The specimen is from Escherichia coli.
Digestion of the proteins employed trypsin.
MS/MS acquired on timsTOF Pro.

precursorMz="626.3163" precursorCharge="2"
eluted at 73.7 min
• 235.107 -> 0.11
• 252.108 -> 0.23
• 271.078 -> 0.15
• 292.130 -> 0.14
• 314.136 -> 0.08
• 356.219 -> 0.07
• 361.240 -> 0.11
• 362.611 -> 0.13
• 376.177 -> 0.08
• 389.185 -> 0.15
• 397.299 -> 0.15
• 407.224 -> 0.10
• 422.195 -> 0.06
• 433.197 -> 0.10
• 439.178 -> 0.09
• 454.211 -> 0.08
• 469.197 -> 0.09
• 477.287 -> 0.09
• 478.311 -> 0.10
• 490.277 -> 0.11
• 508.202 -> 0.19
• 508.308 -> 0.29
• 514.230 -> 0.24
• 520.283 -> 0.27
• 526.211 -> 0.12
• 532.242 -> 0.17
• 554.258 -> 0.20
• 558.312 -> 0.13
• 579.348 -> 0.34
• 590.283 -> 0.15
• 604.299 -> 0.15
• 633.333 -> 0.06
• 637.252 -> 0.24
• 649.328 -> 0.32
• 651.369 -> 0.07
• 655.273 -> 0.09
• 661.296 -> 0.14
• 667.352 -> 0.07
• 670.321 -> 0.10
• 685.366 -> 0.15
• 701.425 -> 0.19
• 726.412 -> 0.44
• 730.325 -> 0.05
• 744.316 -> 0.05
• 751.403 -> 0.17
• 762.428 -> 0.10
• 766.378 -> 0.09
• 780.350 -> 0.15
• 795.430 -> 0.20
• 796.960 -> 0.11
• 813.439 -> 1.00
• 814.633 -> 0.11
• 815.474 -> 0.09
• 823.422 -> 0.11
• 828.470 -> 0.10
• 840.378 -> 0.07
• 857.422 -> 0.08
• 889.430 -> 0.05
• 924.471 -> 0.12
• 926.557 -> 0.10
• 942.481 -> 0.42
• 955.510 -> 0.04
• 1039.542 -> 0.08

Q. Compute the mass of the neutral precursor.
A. The expression (m/z − 1.00728) × 2 evaluates to 1250.618 Da.

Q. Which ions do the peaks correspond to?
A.
m/z 361.240: y3
m/z 508.308: y4
m/z 579.348: y5
m/z 726.412: y6
m/z 813.439: y7
m/z 407.224: y7 2+
m/z 942.481: y8
m/z 1039.542: y9
m/z 520.283: y9 2+
m/z 439.178: b4
m/z 526.211: b5
m/z 744.316: b7
m/z 795.430: y7-H2O
m/z 924.471: y8-H2O
m/z 292.130: b3-H2O
m/z 508.202: b5-H2O
m/z 655.273: b6-H2O
m/z 235.107: internal-SF

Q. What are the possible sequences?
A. [Gln->pyro-Glu]-QTPESFAFTLK, firm

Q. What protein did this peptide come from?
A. Oxygen-independent coproporphyrinogen III oxidase (hemN, P32131), residues 217 to 227.